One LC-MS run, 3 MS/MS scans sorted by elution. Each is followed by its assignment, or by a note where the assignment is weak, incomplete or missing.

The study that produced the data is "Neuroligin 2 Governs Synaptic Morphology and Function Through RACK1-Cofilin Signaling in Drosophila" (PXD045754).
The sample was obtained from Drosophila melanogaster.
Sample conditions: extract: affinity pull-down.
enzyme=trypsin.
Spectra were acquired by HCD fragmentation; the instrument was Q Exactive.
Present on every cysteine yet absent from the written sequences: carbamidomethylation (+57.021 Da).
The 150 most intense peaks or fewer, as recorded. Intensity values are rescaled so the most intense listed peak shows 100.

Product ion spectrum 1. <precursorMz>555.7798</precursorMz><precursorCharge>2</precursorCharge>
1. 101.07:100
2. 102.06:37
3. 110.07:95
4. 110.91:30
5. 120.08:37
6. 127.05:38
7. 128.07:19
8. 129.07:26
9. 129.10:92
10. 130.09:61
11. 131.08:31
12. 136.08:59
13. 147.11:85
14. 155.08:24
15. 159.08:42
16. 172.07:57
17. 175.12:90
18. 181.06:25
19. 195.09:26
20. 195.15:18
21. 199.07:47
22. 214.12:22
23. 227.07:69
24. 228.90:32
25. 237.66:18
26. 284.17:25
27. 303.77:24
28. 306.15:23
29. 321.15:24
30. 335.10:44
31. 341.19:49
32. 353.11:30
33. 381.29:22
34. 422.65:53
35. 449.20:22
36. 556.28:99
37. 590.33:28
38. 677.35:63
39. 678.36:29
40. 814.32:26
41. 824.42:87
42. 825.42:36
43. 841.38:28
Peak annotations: 175.12 y1 +R; 590.33 y5; 677.35 y6 +S; 824.42 y7 +F; 159.08 b2 +TG; 131.08 a2; 101.07 immonium Q; 120.08 immonium F; 678.36 y6 isotope; 825.42 y7 isotope
Suggested sequence: TGQFSNTVTR
Estimated confidence: strong, 90%
Lower-ranked matches: -
PTMs: none; Elemental formula: C46H75N15O17; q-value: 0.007; Protein match: Short stop, isoform H (shot, A1Z9J3); Order taken from the database: T1-G2, N6-T9

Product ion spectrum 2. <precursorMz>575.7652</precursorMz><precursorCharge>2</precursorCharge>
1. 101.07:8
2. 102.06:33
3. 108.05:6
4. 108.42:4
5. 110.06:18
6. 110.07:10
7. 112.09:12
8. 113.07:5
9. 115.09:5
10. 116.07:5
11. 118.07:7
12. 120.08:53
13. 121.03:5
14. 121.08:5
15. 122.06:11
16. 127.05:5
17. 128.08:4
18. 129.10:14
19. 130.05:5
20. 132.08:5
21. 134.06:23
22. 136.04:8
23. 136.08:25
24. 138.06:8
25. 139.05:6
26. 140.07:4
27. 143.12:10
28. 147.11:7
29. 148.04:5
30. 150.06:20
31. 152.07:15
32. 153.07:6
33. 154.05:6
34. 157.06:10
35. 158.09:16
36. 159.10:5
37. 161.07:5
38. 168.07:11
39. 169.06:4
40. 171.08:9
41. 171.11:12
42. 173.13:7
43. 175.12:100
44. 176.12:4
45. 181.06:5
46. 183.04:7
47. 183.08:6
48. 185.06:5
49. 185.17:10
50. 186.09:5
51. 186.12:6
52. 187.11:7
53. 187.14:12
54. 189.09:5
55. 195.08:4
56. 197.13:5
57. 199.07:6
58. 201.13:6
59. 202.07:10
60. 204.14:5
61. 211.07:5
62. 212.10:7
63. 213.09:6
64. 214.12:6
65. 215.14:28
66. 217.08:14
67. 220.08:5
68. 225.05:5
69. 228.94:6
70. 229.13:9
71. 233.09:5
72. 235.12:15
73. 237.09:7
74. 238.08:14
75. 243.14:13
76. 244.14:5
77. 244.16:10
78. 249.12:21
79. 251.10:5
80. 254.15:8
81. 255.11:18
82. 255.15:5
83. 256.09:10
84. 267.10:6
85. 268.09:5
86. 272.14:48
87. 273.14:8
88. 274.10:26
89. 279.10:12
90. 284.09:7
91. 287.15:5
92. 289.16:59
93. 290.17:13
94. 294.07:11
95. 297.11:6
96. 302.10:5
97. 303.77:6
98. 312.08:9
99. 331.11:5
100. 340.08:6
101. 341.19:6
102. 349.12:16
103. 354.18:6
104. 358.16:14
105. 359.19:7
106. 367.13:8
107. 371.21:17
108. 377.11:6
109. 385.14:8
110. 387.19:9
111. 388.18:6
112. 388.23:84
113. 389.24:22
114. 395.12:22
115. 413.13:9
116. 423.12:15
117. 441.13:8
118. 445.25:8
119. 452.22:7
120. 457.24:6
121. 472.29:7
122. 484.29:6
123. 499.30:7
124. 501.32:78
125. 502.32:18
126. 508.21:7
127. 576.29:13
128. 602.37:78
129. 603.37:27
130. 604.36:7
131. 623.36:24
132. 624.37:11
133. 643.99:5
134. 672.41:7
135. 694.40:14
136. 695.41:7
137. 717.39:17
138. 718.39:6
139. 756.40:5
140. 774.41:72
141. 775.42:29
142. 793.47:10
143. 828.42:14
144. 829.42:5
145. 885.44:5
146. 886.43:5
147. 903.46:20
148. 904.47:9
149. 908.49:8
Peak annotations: none
Suggested sequence: none found

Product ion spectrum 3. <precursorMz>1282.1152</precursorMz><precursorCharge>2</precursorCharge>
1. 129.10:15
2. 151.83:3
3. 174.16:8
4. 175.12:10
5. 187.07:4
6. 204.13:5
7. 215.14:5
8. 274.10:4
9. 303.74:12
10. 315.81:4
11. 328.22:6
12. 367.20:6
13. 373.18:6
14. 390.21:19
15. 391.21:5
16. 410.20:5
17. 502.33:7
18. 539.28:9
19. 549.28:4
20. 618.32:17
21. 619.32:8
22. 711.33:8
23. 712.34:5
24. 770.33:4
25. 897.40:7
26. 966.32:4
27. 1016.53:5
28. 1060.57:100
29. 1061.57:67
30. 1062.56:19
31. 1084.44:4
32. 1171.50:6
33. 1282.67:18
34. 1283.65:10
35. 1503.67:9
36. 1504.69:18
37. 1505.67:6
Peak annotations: none
Suggested sequence: unassigned